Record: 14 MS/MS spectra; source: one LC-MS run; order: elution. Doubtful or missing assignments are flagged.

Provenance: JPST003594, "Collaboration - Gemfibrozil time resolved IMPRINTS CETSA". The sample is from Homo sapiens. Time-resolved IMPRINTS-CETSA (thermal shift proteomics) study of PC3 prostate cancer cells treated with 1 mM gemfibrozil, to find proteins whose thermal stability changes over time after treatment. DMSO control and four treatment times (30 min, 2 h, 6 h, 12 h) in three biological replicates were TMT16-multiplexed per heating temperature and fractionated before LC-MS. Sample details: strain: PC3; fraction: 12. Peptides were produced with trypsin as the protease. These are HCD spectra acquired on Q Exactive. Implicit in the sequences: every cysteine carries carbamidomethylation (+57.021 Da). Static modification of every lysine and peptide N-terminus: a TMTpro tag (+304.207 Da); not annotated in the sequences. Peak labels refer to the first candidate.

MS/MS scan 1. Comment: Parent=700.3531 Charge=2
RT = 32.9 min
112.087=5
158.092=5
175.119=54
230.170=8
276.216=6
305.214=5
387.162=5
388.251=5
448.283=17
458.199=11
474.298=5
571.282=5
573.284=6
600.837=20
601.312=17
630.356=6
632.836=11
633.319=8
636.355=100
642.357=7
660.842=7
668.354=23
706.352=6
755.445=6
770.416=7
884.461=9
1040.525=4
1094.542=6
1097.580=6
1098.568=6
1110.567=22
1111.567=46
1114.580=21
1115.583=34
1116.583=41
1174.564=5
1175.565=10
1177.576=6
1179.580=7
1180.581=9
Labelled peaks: 112.087 [imm. R-NH3] | 158.092 [y1-NH3] | 175.119 [y1] | 305.214 [whole tag] | 387.162 [y3-NH3] | 630.356 [y5] | 668.354 [precursor-CH4SO 2+] | 706.352 [b4-CH4SO] | 770.416 [y7-CH4SO] | 884.461 [y8-CH4SO] | 1110.567 [b7]
Match: M[Oxidation]NGM[Oxidation]LLNDR
ID confidence: probable

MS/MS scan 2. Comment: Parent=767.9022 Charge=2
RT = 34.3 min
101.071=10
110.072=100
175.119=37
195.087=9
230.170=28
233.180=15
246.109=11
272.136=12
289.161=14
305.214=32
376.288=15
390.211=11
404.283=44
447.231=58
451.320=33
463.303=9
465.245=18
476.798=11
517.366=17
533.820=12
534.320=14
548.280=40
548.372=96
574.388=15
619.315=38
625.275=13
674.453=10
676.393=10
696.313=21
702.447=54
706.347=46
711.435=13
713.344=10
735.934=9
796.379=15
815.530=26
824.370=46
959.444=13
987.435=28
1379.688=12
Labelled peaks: 101.071 [imm. Q] | 305.214 [whole tag] | 451.320 [y1] | 465.245 [b1] | 548.372 [y2] | 625.275 [b2] | 696.313 [b3] | 711.435 [y3] | 796.379 [a4] | 824.370 [b4] | 959.444 [a5] | 987.435 [b5]
Match: CCAQYPK
ID confidence: secure

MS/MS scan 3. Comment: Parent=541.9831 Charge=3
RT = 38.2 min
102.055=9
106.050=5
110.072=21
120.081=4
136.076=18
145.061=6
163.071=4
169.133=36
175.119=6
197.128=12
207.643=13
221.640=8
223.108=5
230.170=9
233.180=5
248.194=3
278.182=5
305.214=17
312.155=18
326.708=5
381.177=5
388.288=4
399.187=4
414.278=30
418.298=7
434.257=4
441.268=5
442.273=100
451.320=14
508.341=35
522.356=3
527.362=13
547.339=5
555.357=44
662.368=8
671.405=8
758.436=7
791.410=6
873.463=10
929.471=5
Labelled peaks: 110.072 [imm. H] | 136.076 [imm. Y] | 169.133 [PV-CO internal] | 197.128 [PV internal] | 221.640 [b1 2+] | 278.182 [b2 2+] | 305.214 [whole tag] | 312.155 [PVD internal] | 326.708 [b3 2+] | 399.187 [PVDS internal] | 414.278 [a1] | 442.273 [b1] | 451.320 [y1] | 508.341 [y2] | 527.362 [a2] | 555.357 [b2] | 671.405 [y3] | 758.436 [y4] | 873.463 [y5]
Match: HIPVDSYGK
ID confidence: secure

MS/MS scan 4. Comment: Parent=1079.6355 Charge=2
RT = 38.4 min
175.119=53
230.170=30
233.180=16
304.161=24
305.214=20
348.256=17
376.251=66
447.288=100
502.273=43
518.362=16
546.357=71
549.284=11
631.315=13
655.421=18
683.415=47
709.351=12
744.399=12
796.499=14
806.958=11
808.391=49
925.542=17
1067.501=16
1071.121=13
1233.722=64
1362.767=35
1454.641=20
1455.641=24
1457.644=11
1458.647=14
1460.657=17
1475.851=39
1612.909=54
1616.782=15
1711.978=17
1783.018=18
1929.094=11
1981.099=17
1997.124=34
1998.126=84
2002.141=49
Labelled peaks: 175.119 [y1] | 305.214 [whole tag] | 348.256 [a1] | 376.251 [b1] | 447.288 [b2] | 502.273 [y4] | 518.362 [a3] | 546.357 [b3] | 631.315 [y5] | 655.421 [a4] | 683.415 [b4] | 744.399 [y6] | 796.499 [b5] | 806.958 [y11 2+] | 925.542 [b6] | 1071.121 [precursor-NH3 2+] | 1233.722 [y8] | 1362.767 [y9] | 1475.851 [y10] | 1612.909 [y11] | 1711.978 [y12] | 1783.018 [y13]
Match: AAVHLEGKIEQAQR
ID confidence: secure

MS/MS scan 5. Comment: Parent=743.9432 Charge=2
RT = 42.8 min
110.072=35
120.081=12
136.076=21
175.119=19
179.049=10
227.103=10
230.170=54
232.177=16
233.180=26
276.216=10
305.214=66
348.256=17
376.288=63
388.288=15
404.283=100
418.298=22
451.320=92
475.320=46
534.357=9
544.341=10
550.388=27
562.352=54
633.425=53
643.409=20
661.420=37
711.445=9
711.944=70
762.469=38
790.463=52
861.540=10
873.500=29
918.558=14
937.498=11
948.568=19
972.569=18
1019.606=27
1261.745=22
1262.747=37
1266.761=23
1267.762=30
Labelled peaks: 305.214 [whole tag] | 376.288 [a1] | 404.283 [b1] | 451.320 [y1] | 475.320 [b2] | 534.357 [a3] | 544.341 [b3-H2O] | 550.388 [y2] | 562.352 [b3] | 633.425 [a4] | 643.409 [b4-H2O] | 661.420 [b4] | 711.944 [precursor-CH4SO 2+] | 762.469 [a5] | 790.463 [b5] | 861.540 [y5-CH4SO] | 873.500 [b6-CH4SO] | 937.498 [b6] | 948.568 [y6-CH4SO] | 972.569 [b7-CH4SO] | 1019.606 [y7-CH4SO]
Match: VASVEM[Oxidation]VK
ID confidence: secure

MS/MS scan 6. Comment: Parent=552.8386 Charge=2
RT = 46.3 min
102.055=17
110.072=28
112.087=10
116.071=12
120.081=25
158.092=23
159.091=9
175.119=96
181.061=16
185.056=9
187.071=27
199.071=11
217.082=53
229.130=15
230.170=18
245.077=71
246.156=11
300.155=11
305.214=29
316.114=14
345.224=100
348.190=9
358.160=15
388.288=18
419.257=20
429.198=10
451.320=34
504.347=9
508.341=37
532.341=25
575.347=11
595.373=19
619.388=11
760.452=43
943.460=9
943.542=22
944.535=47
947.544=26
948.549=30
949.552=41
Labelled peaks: 112.087 [imm. R-NH3] | 158.092 [y1-NH3] | 175.119 [y1] | 229.130 [y2-NH3] | 246.156 [y2] | 305.214 [whole tag] | 345.224 [y3] | 419.257 [b1] | 504.347 [a2] | 532.341 [b2] | 760.452 [b4]
Match: NILDVAR
ID confidence: uncertain
Close rivals: NLLDVAR (uncertain)
Leucine and isoleucine cannot be told apart here.

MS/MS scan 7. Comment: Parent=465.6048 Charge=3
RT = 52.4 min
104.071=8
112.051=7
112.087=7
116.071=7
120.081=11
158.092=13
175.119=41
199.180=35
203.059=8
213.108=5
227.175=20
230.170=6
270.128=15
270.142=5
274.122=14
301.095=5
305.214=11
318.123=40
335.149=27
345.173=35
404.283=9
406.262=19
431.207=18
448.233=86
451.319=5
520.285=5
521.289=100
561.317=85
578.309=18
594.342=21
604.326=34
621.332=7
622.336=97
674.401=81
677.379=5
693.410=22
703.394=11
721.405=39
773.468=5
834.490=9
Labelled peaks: 112.087 [imm. R-NH3] | 158.092 [y1-NH3] | 175.119 [y1] | 199.180 [LI-CO internal] | 227.175 [LI internal] | 274.122 [LC internal] | 305.214 [whole tag] | 318.123 [y2-NH3] | 335.149 [y2] | 406.262 [b1] | 431.207 [y3-NH3] | 448.233 [y3] | 521.289 [b2] | 561.317 [y4] | 594.342 [a3] | 604.326 [b3-H2O] | 622.336 [b3] | 674.401 [y5] | 693.410 [a4] | 703.394 [b4-H2O] | 721.405 [b4] | 773.468 [y6] | 834.490 [b5]
Match: TDTVLILCR
ID confidence: secure

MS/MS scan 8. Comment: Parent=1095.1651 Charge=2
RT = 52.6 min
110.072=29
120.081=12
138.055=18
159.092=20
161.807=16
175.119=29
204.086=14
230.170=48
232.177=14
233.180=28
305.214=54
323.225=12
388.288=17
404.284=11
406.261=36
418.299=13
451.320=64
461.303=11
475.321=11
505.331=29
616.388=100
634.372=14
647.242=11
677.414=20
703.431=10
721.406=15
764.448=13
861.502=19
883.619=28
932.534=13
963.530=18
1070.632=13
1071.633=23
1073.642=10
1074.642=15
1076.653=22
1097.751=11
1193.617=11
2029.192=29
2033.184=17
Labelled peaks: 305.214 [whole tag] | 406.261 [b1] | 451.320 [y1] | 505.331 [b2] | 634.372 [b3] | 721.406 [b4] | 883.619 [y2] | 963.530 [b6] | 1097.751 [y4] | 1193.617 [b8]
Match: TVESLEETLKK
ID confidence: secure

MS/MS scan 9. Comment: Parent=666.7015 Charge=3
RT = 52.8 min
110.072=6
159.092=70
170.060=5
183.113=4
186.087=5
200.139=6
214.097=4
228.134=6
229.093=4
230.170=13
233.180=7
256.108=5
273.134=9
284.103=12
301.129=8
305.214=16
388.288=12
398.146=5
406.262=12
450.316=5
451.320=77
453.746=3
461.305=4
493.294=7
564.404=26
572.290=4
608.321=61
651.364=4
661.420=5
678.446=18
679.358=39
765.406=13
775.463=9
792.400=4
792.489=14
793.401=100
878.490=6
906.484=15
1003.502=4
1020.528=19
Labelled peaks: 159.092 [imm. W] | 186.087 [AN internal] | 200.139 [NI-CO internal] | 228.134 [NI internal] | 229.093 [NN internal] | 273.134 [NW-CO internal] | 301.129 [NW internal] | 305.214 [whole tag] | 406.262 [b1] | 451.320 [y1] | 493.294 [b2] | 564.404 [y2] | 608.321 [b3] | 651.364 [a4] | 661.420 [y3-NH3] | 678.446 [y3] | 679.358 [b4] | 765.406 [a5] | 775.463 [y4-NH3] | 792.489 [y4] | 793.401 [b5] | 878.490 [a6] | 906.484 [b6] | 1003.502 [b7-NH3] | 1020.528 [b7]
Match: TSDANINWNNLK
ID confidence: secure

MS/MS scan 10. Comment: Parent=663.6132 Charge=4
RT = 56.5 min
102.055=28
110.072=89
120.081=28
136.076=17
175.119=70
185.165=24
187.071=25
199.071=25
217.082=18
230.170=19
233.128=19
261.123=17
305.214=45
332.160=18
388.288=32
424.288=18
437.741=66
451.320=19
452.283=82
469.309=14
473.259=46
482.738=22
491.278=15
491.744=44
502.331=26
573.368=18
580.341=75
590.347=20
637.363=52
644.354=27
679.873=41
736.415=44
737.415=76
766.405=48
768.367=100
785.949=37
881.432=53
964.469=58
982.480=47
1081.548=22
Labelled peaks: 102.055 [imm. E] | 120.081 [imm. F] | 136.076 [imm. Y] | 175.119 [y1] | 187.071 [GE internal] | 199.071 [DT-H2O internal] | 217.082 [DT internal] | 233.128 [PY-CO internal] | 261.123 [PY internal] | 305.214 [whole tag] | 332.160 [PYA internal] | 424.288 [a1] | 452.283 [b1] | 491.278 [y10 3+] | 580.341 [b2] | 637.363 [b3] | 644.354 [y8 2+] | 679.873 [y9 2+] | 736.415 [y10 2+] | 766.405 [b4] | 768.367 [y6] | 785.949 [y11 2+] | 881.432 [b5] | 964.469 [b6-H2O] | 982.480 [b6] | 1081.548 [b7]
Match: FQGEDTVVIASKPYAFDR
ID confidence: secure

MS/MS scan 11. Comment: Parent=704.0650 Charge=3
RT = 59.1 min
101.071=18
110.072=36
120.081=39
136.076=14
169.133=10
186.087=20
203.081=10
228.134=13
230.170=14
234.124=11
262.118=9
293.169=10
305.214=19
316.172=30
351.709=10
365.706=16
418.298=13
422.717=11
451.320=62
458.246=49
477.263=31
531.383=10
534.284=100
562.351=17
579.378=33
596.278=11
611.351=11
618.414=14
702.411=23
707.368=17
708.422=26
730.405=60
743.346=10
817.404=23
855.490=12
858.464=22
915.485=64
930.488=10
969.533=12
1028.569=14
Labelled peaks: 101.071 [imm. Q] | 120.081 [imm. F] | 186.087 [QG internal] | 228.134 [VQ internal] | 234.124 [NF-CO internal] | 262.118 [NF internal] | 305.214 [whole tag] | 451.320 [y1] | 477.263 [b2] | 534.284 [b3] | 562.351 [y2-NH3] | 579.378 [y2] | 702.411 [a5] | 708.422 [y3] | 730.405 [b5] | 855.490 [y4] | 858.464 [b6] | 915.485 [b7] | 969.533 [y5] | 1028.569 [b8]
Match: GDGPVQGIINFEQK
ID confidence: secure

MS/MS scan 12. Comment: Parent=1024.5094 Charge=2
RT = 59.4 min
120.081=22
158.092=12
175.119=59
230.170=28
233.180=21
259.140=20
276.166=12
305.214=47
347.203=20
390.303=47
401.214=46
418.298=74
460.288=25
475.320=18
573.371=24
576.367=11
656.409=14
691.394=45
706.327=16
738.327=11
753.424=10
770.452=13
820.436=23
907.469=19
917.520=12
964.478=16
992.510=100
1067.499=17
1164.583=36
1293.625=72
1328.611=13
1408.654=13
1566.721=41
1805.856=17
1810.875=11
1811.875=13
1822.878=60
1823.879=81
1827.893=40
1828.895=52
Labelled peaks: 120.081 [imm. F] | 158.092 [y1-NH3] | 175.119 [y1] | 259.140 [y2-NH3] | 276.166 [y2] | 305.214 [whole tag] | 347.203 [y3] | 390.303 [a1] | 418.298 [b1] | 460.288 [y4] | 475.320 [b2] | 573.371 [y5] | 576.367 [b3] | 656.409 [y6-CH4SO] | 691.394 [b4] | 770.452 [y7-CH4SO] | 820.436 [b5] | 907.469 [b6] | 917.520 [y8-CH4SO] | 992.510 [precursor-CH4SO 2+] | 1067.499 [b7] | 1164.583 [y10-CH4SO] | 1293.625 [y11-CH4SO] | 1328.611 [b9] | 1408.654 [y12-CH4SO] | 1566.721 [y14-CH4SO]
Match: LGTDESCFNM[Oxidation]ILATR
ID confidence: secure

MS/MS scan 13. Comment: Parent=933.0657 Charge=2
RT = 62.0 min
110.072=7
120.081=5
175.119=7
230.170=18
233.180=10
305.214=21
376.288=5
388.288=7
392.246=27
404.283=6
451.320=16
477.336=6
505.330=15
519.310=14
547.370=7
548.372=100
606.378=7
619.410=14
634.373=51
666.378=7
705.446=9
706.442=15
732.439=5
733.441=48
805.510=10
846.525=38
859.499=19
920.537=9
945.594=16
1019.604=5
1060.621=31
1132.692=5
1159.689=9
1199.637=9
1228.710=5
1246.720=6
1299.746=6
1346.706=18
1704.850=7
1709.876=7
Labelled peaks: 305.214 [whole tag] | 392.246 [b1] | 451.320 [y1] | 477.336 [a2] | 505.330 [b2] | 548.372 [y2] | 606.378 [a3] | 619.410 [y3] | 634.373 [b3] | 705.446 [a4] | 706.442 [y4] | 733.441 [b4] | 805.510 [y5] | 846.525 [b5] | 920.537 [y6] | 945.594 [b6] | 1019.604 [y7] | 1060.621 [b7] | 1132.692 [y8] | 1159.689 [b8] | 1228.710 [b9-H2O] | 1246.720 [b9] | 1299.746 [b10-H2O]
Match: SIEVLVDVSAPK
ID confidence: secure

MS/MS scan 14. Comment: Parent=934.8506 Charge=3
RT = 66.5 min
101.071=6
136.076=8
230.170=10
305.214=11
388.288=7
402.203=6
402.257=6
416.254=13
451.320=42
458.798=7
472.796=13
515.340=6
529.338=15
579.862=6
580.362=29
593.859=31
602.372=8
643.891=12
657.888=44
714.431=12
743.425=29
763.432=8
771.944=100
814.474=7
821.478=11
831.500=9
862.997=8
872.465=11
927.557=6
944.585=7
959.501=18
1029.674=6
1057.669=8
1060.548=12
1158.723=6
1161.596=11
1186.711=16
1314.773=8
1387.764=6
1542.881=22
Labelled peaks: 101.071 [imm. Q] | 136.076 [imm. Y] | 305.214 [whole tag] | 416.254 [b4 2+] | 451.320 [y1] | 472.796 [b5 2+] | 529.338 [b6 2+] | 580.362 [y2] | 593.859 [b7 2+] | 657.888 [b8 2+] | 714.431 [b9 2+] | 743.425 [y3] | 763.432 [b10-NH3 2+] | 771.944 [b10 2+] | 814.474 [b4-NH3] | 821.478 [b11 2+] | 831.500 [b4] | 862.997 [b12-H2O 2+] | 872.465 [y4] | 927.557 [b5-NH3] | 944.585 [b5] | 959.501 [y5] | 1029.674 [a6] | 1057.669 [b6] | 1060.548 [y6] | 1158.723 [a7] | 1161.596 [y7] | 1186.711 [b7] | 1314.773 [b8] | 1542.881 [b10]
Match: RIQEIIEQLDVTTSEYEK
ID confidence: secure